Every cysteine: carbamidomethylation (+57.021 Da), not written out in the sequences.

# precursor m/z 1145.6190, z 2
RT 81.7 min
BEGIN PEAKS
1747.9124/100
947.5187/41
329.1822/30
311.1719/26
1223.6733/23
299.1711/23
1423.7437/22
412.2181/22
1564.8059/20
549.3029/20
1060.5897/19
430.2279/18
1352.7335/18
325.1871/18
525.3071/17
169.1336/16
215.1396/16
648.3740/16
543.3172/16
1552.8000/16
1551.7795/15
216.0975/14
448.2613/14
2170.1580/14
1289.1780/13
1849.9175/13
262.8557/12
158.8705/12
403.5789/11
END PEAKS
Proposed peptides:
  LSQLTPVQAEYLGLEVTGPFK: 95%
Modifications: none; Elemental formula: C106H168N24O32; Theoretical neutral mass: 2289.2256 Da; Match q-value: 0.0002; From protein: Adenosylhomocysteinase (ASPBRDRAFT_523937, A0A1L9UR08); Location: 423-443; Species: Aspergillus brasiliensis
Ion assignments:
BEGIN PEAKS
1747.9124/100 (y16)
947.5187/41 (y9)
329.1822/30 (b3)
311.1719/26 (b3-H2O)
1223.6733/23 (y11)
299.1711/23 (internal VQA)
1423.7437/22 (y13)
412.2181/22 (?)
1564.8059/20 (?)
549.3029/20 (y5)
1060.5897/19 (y10)
430.2279/18 (internal SQLT)
1352.7335/18 (y12)
325.1871/18 (internal PVQ)
525.3071/17 (b5-H2O)
169.1336/16 (?)
215.1396/16 (internal LT)
648.3740/16 (y6)
543.3172/16 (b5)
1552.8000/16 (?)
1551.7795/15 (y14)
216.0975/14 (internal SQ)
448.2613/14 (y4)
2170.1580/14 (?)
1289.1780/13 (?)
1849.9175/13 (?)
262.8557/12 (?)
158.8705/12 (?)
403.5789/11 (?)
END PEAKS

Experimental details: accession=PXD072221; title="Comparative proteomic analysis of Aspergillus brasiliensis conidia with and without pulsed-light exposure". The specimen is from Aspergillus brasiliensis CBS 101740. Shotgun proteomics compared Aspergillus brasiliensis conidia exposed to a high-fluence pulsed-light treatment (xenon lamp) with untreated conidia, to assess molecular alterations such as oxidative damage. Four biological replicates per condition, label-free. Sample conditions: strain: CBS 101740; material: conidia; treatment: pulsed light; dose: 1.24 J/cm2. Protein digestion was performed with trypsin. Measured on Q Exactive HF.